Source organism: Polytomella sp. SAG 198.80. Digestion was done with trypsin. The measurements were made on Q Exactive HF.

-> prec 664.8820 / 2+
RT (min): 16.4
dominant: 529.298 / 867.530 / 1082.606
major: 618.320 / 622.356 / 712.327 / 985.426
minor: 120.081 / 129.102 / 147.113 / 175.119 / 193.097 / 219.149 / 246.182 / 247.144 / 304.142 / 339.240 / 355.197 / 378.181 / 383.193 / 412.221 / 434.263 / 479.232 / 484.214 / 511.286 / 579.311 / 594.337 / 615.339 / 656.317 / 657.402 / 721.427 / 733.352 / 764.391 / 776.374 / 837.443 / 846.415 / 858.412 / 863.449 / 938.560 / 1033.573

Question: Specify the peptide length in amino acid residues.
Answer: The peptide has 13 residues.

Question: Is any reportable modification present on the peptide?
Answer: The answer is no.

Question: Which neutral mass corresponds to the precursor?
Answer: The neutral mass is 1327.749 Da, from (m/z − 1.00728) × 2.

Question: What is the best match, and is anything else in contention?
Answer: VFGSAPLKPADVK 99%

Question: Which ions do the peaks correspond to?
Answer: 147.113 (y1); 246.182 (y2); 529.298 (y5); 657.402 (y6); 867.530 (y8); 434.263 (y8 2+); 938.560 (y9); 1082.606 (y11); 615.339 (y12 2+); 247.144 (b2); 129.102 (y1-H2O); 511.286 (y5-H2O); 219.149 (a2); 339.240 (internal-PLK); 383.193 (internal-PADV); 412.221 (internal-KPAD); 622.356 (internal-PLKPAD); 120.081 (imm F)

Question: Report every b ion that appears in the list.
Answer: b2.

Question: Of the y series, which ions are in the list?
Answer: y1, y2, y5, y6, y8, y9, y11 and y12.